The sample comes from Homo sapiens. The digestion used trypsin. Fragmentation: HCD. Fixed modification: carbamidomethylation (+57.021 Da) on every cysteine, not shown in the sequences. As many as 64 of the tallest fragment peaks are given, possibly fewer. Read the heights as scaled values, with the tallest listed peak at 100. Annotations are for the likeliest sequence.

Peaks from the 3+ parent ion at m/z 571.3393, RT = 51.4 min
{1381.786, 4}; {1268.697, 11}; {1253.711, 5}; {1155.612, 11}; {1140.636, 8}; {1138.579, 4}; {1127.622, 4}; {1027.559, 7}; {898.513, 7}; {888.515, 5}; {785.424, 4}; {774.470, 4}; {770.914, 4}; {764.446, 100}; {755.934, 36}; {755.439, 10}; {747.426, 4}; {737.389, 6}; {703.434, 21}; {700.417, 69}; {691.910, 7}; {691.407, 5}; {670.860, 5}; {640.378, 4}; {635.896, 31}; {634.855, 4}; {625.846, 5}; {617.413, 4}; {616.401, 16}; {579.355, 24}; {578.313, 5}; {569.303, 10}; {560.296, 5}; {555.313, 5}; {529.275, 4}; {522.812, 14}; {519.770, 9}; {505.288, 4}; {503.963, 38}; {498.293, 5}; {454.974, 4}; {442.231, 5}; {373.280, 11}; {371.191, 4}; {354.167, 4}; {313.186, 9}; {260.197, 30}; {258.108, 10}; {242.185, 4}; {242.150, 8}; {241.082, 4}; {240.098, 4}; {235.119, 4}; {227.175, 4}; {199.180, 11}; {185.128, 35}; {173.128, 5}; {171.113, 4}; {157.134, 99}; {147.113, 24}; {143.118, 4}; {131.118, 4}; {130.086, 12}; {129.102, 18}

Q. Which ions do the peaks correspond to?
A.
  129.102 y1-H2O+
  130.086 y1-NH3+
  147.113 y1+
  157.134 a2+
  185.128 b2+
  199.180 int. LL-CO
  227.175 int. LL
  240.098 int. QE-H2O
  242.150 int. LQ
  242.185 y2-H2O+
  258.108 int. QE
  260.197 y2+
  313.186 b3+
  371.191 int. LQE
  373.280 y3+
  442.231 b4+
  505.288 b9++
  522.812 y10++
  555.313 b5+
  579.355 y11++
  616.401 y6+
  635.896 y12++
  691.407 y13-H2O++
  691.910 y13-NH3++
  700.417 y13++
  703.434 y7+
  755.439 y14-H2O++
  755.934 y14-NH3++
  764.446 y14++
  774.470 y8+
  888.515 y9+

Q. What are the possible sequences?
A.
1. ALQELLRNASGSVILK [almost certain]

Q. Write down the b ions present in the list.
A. b2, b3, b4, b5 and b9.